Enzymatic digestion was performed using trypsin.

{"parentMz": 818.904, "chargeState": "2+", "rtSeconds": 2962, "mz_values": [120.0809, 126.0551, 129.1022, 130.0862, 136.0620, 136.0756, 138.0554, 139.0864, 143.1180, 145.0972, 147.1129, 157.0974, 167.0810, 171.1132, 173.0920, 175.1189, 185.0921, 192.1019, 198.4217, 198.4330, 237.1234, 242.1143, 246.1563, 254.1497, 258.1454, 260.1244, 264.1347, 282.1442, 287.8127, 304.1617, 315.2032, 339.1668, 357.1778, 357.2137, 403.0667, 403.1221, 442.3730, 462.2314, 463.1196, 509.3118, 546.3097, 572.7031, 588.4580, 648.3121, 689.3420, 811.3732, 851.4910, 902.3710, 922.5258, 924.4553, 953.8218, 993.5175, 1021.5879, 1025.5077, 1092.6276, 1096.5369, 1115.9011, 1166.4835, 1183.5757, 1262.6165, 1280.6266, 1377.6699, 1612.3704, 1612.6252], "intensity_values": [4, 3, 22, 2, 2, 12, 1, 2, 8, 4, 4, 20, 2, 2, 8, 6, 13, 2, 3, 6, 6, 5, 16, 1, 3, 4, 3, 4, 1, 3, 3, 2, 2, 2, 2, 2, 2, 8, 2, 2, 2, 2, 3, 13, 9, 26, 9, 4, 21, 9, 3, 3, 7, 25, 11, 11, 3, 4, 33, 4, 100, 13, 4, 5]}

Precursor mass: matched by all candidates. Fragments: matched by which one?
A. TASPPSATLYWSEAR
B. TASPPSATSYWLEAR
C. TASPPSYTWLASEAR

TASPPSATLYWSEAR, candidate A. Matched b and y fragment ions: 16 for A, 13 for B and 12 for C.

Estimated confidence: very high
Peaks accounted for:
136.0756 → immonium Y
145.0972 → a2
157.0974 → int SP-CO
167.0810 → int SP-H2O
173.0920 → b2
175.1189 → y1
185.0921 → int SP
242.1143 → b3-H2O
246.1563 → y2
260.1244 → b3
264.1347 → int SPP-H2O
282.1442 → int SPP
339.1668 → b4-H2O
357.1778 → b4
462.2314 → y4
648.3121 → y5
689.3420 → y12^2+
811.3732 → y6
924.4553 → y7
1025.5077 → y8
1096.5369 → y9
1183.5757 → y10
1262.6165 → b12
1280.6266 → y11
1377.6699 → y12